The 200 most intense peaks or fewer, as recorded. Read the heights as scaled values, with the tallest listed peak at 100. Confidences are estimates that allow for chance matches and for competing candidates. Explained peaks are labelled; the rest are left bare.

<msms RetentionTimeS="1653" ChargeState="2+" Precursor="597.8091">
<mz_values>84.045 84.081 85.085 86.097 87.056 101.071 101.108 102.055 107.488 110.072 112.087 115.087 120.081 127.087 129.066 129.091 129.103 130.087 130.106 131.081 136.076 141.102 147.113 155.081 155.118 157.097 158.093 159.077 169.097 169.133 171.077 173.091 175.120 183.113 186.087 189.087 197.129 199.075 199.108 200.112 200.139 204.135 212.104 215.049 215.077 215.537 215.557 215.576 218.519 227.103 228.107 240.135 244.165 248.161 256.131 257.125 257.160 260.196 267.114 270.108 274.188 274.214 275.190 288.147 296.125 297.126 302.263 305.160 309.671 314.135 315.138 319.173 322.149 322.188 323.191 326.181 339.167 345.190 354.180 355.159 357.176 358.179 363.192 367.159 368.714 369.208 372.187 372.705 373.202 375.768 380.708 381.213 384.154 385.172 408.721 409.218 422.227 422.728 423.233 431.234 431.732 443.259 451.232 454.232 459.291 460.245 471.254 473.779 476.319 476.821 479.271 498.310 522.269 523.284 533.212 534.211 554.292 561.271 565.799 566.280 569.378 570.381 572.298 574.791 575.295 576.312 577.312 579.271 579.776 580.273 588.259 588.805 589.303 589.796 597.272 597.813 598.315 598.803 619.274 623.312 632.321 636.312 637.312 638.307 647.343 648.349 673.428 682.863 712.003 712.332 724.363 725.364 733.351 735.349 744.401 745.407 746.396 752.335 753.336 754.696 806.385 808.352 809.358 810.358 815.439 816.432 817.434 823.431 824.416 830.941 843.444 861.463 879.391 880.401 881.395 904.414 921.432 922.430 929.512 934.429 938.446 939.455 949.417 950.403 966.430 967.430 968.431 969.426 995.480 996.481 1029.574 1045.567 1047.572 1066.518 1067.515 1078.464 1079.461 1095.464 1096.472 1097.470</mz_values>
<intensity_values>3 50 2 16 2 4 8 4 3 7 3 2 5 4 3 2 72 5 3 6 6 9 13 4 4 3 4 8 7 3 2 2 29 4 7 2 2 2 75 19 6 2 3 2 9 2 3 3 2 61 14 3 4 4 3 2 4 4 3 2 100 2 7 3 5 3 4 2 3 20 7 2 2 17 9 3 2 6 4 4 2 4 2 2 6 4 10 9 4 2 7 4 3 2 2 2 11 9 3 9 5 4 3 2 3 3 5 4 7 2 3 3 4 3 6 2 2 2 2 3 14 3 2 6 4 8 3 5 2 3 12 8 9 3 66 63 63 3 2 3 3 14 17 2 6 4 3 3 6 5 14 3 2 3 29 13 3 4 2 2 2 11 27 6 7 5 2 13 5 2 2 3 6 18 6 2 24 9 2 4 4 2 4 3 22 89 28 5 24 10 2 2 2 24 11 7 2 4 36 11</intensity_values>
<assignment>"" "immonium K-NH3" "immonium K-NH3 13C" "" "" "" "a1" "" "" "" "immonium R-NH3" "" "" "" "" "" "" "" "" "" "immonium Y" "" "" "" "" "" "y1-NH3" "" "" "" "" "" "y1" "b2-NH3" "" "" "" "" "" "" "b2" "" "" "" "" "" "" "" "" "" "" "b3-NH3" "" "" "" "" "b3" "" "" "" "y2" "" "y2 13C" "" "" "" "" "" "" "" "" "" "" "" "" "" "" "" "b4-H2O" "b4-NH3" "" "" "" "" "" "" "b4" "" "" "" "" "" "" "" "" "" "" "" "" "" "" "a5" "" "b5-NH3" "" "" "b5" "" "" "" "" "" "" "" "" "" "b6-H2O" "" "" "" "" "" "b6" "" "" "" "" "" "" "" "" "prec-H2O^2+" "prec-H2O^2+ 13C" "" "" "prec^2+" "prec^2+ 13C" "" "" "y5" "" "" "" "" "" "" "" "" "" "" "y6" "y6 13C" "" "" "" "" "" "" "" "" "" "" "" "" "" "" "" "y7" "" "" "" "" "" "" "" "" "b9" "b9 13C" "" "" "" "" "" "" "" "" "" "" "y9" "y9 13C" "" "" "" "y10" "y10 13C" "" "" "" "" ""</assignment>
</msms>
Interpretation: KAGDVTYADVR (99%)
Modified residues: none
Monoisotopic mass: 1193.6041 Da
Precursor mass error: -0.3 ppm
Matched intensity: 30%
Source protein: Similar to arginine/serine-rich splicing factor 7 (Esi_0638_0002, D7G5E4)
Another precursor seems to contribute: KPPTGHAATIAPASAVGSR [z=3] - y3 = 319.173, y6 = 576.312, y7 = 647.343, y8 = 744.401, y9 = 815.439, b9 = 861.463, y11 = 1029.574

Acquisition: The sample analysed here came from Ectocarpus siliculosus. Recorded for this sample: strain: Ec32; material: histones from isolated nuclei; extract: acid-extracted histones, SDS-PAGE gel band, protease digest. Protease used: trypsin. The measurements used Q Exactive HF-X as the mass spectrometer and HCD for fragmentation.